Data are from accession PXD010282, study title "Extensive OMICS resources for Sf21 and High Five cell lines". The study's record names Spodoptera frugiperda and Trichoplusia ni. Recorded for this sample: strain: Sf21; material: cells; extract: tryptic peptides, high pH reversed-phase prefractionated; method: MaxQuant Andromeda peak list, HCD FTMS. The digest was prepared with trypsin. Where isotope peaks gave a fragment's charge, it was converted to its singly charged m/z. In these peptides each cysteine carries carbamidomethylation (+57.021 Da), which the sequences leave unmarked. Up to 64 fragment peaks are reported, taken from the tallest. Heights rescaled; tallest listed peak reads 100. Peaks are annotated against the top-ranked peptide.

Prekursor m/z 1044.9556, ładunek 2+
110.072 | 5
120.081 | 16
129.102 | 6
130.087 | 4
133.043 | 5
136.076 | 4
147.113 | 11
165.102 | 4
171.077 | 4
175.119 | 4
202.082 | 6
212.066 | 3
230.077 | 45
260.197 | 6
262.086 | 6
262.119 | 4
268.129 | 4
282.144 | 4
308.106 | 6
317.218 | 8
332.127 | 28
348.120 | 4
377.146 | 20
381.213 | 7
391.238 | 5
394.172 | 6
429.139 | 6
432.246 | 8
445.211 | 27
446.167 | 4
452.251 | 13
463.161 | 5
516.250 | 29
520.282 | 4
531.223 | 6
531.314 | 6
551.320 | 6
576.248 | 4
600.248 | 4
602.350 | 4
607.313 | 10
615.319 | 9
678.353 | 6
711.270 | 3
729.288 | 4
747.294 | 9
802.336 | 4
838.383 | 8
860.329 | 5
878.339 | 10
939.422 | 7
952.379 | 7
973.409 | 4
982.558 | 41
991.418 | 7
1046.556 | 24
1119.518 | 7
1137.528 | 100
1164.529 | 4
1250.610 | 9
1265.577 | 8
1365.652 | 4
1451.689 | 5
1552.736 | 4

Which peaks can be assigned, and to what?
y1 +K (147.113) | y2 +L (260.197) | y3 +M (391.238) | y4 +E (520.282) | y5 +S (607.313) | y6 +A (678.353) | y7 +C (838.383) | y8 +T (939.422) | y10 +PT (1137.528) | y11 +I (1250.610) | y13 +SN (1451.689) | y14 +T (1552.736) | b2 +DN (230.077) | b3 +F (377.146) | b8 (952.379) | y1-H2O (129.102) | y1-NH3 (130.087) | y10-H2O (1119.518) | b2-H2O (212.066) | a2 (202.082) | int CT (262.086) | int NF (262.119) | int FC (308.106) | int CTSN (463.161) | int PTTCA (531.223) | immonium F (120.081) | immonium C(cam) (133.043)

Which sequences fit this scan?
DNFCTSNIPTTCASEMLK
Certainty: near certain

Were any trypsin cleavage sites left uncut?
None.